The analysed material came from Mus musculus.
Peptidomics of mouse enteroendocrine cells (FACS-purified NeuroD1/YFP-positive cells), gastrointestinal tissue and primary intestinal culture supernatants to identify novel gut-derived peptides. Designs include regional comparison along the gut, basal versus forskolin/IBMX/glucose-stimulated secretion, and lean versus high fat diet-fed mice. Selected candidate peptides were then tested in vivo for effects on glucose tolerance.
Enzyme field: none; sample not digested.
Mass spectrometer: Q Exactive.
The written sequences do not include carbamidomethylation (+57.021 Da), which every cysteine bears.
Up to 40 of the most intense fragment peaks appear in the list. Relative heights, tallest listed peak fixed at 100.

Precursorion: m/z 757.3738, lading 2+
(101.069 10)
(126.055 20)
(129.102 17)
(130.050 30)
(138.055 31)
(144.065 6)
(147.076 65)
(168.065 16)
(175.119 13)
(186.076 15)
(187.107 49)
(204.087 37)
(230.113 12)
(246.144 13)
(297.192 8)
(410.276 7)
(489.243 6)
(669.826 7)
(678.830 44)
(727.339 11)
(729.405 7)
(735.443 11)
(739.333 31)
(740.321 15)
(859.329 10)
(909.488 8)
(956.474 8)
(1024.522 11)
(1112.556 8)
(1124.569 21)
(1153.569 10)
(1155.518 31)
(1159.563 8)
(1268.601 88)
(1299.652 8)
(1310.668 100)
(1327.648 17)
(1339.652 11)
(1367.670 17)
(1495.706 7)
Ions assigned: {"y1 +Q": 147.076, "y2 +V": 246.144, "b4": 410.276, "b7 +PEV": 735.443, "b10 +SSD": 1024.522, "b11 +E": 1153.569, "b12 +D": 1268.601, "b13 +V": 1367.670, "y1-NH3": 130.050, "int PAK": 297.192, "Imm-Q": 101.069}
Rank 1: LPAKPEVSSDEDVQ, 99%
Formula: C64H104N16O26
Precursor mass error: +1.5 ppm
Share of listed intensity explained: 32%
Species: Mus musculus